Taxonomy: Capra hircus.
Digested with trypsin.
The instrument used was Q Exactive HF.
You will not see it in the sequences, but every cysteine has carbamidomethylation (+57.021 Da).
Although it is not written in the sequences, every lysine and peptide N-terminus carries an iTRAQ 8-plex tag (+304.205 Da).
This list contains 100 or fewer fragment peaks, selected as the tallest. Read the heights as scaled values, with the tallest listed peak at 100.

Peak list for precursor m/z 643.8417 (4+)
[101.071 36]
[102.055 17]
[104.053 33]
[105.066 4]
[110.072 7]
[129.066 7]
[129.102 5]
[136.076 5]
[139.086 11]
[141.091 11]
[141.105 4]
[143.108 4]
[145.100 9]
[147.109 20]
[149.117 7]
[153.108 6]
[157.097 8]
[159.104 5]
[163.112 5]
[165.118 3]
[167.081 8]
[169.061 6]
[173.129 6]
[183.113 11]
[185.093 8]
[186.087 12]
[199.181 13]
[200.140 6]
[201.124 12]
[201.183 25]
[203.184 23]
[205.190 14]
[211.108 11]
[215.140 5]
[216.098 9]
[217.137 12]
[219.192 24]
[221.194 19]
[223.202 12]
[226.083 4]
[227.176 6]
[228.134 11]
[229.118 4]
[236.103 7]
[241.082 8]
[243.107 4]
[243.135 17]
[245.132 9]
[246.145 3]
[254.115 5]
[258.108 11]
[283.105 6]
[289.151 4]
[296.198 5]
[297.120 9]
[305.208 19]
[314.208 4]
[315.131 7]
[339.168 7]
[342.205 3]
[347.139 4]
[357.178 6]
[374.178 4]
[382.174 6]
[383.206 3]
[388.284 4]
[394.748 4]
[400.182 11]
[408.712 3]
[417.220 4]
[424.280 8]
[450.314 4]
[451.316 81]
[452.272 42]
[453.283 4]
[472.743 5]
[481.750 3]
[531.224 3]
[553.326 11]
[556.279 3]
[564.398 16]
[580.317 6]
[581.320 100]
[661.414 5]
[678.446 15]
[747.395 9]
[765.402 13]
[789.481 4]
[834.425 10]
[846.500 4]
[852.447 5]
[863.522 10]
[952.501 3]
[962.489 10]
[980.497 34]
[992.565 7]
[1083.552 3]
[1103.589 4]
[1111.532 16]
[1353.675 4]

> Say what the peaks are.
101.07: imm(Q); 102.06: imm(E); 104.05: imm(M); 157.10: PS-CO internal; 167.08: PS-H2O internal; 185.09: PS internal; 186.09: GQ internal; 200.14: VQ-CO internal; 201.12: EV-CO internal; 211.11: EV-H2O internal; 215.14: IE-CO internal; 216.10: SQ internal; 217.14: MI-CO internal; 228.13: VQ internal; 229.12: EV internal; 243.11: QN internal; 243.14: IE internal; 245.13: MI internal; 258.11: QE internal; 297.12: QEG-H2O internal; 315.13: QEG internal; 347.14: SQM internal; 357.18: EVQ internal; 400.18: PSSQ internal; 424.28: a1; 451.32: y1; 452.27: b1; 531.22: PSSQM internal; 553.33: a2; 564.40: y2; 581.32: b2; 661.41: y3-NH3; 678.45: y3; 747.40: b4-H2O; 765.40: b4; 789.48: y4-NH3; 834.43: b5-H2O; 846.50: y5-NH3; 852.45: b5; 863.52: y5; 952.50: a6; 962.49: b6-H2O; 980.50: b6; 992.57: y6; 1103.59: y7-NH3; 1111.53: b7; 1353.68: b9

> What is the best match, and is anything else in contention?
{"FEPSSQMIEVQEGQNLK": "high"}

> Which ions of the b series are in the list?
b1, b2, b4, b5, b6, b7 and b9.

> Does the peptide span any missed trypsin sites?
It has none.